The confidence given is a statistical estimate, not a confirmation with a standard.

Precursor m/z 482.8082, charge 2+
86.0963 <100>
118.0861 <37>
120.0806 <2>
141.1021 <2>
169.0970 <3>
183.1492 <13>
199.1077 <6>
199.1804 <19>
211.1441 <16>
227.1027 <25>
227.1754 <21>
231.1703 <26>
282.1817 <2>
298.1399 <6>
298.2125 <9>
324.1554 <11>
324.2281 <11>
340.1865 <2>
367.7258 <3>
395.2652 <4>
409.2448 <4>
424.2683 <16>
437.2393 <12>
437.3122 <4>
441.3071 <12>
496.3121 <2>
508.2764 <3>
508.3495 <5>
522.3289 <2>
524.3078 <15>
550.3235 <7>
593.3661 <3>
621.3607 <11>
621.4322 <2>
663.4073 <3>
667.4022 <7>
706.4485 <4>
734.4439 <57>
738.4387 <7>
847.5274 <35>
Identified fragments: 118.09: y1+, 231.17: y2+, 441.31: y4+, 667.40: y6+, 738.44: y7+, 227.18: b2+, 298.21: b3+, 395.27: b4+, 524.31: b5+, 621.36: b6+, 734.44: b7+, 847.53: b8+, 199.18: a2+, 496.31: a5+, 593.37: a6+, 706.45: a7+, 141.10: internal AP-CO, 169.10: internal AP, 183.15: internal PL-CO, 199.11: internal PE-CO, 211.14: internal PL, 227.10: internal PE, 282.18: internal LAP, 298.14: internal APE, 324.16: internal PEP, 324.23: internal PLL, 340.19: internal EPL, 437.24: internal PEPL, 550.32: internal PEPLL, 86.10: imm L/I
Sequences that fit:
#1 LLAPEPLLV | 0.99
Precursor error: +1.4 ppm; Explained intensity: 92%; Backbone bonds with an ion: 7 of 8; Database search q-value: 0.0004; Protein match: Endoplasmic reticulum aminopeptidase 1 (ERAP1, Q9NZ08); Position in protein: 133-141; Taxon: Homo sapiens; Measured neutral mass: 963.602 Da

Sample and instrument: organism=Homo sapiens. The sample: run type: fraction series; strain: SK-N-MC expressing HLA-A*02:01; material: cells; health: Ewing sarcoma; treatment: interferon gamma; dose: 100 IU/mL; time: 24 h; extract: HLA class I peptides (bb7.2 immunoprecipitation); fraction: 1. Note that the peptides were measured with no protease digestion. Fragmentation by HCD; spectra measured on Orbitrap Fusion.